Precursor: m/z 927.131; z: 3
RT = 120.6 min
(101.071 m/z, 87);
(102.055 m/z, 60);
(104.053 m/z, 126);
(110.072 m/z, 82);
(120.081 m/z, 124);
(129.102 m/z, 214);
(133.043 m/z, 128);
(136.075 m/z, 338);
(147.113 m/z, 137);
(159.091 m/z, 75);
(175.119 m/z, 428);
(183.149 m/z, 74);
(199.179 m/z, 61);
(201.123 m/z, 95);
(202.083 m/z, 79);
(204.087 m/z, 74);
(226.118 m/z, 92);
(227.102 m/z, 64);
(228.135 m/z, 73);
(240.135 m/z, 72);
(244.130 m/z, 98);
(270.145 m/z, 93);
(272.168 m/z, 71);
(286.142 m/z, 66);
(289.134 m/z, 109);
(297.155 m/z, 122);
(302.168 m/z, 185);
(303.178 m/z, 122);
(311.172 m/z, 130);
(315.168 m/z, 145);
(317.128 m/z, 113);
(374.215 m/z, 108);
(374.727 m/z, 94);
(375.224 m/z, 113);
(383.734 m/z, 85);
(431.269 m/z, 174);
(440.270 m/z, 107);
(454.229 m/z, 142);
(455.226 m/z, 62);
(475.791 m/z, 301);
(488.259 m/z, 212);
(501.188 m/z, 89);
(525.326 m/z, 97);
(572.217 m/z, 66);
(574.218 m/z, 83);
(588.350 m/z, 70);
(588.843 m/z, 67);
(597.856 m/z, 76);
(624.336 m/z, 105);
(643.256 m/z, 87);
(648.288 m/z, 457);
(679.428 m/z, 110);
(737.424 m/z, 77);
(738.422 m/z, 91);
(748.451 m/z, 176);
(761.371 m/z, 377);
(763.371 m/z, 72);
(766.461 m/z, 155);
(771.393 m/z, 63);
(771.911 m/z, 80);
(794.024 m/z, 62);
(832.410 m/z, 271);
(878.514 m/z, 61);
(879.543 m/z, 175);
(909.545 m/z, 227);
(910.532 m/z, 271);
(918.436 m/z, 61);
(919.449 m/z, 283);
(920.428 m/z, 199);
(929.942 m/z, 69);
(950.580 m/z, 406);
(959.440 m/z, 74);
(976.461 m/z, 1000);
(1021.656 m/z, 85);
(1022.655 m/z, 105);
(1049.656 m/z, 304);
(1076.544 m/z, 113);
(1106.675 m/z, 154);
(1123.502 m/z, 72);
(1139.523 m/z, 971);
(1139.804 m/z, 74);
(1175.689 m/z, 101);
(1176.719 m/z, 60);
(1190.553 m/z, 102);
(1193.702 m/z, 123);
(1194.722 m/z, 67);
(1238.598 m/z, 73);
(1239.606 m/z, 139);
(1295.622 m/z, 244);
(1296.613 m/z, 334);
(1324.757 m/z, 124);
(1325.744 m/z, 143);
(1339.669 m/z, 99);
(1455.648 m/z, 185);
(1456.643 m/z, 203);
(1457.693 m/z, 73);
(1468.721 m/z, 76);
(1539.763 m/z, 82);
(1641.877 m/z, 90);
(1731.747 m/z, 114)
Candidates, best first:
1. VRIPAAASLAVGSMC[+57.0215]GVYGSALC[+57.0215]NAQR, probability 99%
Theoretical neutral mass: 2778.3728 Da | Intensity explained: 65% | Cleavages seen: 20 of 26 | Measured neutral mass: 2778.371 Da | Order taken from the database: V1-A7
Peak labels: y9 at 976.46, y10 at 1139.52, y5 at 648.29, y1 at 175.12, b10 at 950.58, y6 at 761.37, imm. Y at 136.08, b11 at 1049.66, b10^2+ at 475.79, y8 at 919.45, y7 at 832.41, y12 at 1295.62, y4 at 488.26, y13 M+1 at 1456.64, y13 at 1455.65, b8-H2O at 748.45, b9 at 879.54, b9-H2O^2+ at 431.27, b8 at 766.46, b12 at 1106.68, int(AVGS) at 315.17, int(PAAA) at 311.17, imm. C(cam) at 133.04, imm. M at 104.05, b2-NH3^2+ at 120.08, b14 at 1324.76, b13 at 1193.70, y2 at 303.18, int(C[+57.0215]GV) at 317.13, b8-NH3^2+ at 375.22, b7 at 679.43, y3 at 374.22, b9^2+ at 440.27, a11 M+1 at 1022.66, b13-H2O at 1175.69, int(VGS) at 244.13, b11^2+ at 525.33, int(SL) at 201.12, b8-H2O^2+ at 374.73, int(VGS-H2O) at 226.12, imm. Q at 101.07, a11 at 1021.66, b8^2+ at 383.73, y9-NH3 at 959.44, y11 at 1238.60, int(AVG) at 228.14, int(PAA) at 240.14, b13-H2O^2+ at 588.35, b13-NH3^2+ at 588.84, b16^2+ at 771.39

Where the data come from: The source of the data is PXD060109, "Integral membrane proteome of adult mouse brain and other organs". The sample was taken from Mus musculus. Recorded for this sample: genotype: wild type; material: intestine; extract: integral membrane fraction (carbonate-extracted); time: adult. Enzyme used for proteolysis: trypsin.